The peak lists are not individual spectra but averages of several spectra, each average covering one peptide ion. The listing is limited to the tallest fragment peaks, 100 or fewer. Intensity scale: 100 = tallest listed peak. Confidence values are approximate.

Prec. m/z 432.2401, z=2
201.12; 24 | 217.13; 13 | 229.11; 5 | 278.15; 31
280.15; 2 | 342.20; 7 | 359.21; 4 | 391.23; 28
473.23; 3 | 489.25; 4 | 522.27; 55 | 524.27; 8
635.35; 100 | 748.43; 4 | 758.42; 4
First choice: DILMIMK (50%); DLLMIMK (50%)
Interpreted peaks (best match):
y2: 278.15
y3: 391.23
y4: 522.27
y5: 635.35
y6: 748.43
b2: 229.11
b3: 342.20
b4: 473.23
a2: 201.12
int LMIM: 489.25

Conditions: Sample source (organism): Zea mays. The peptide ions were fragmented by CID.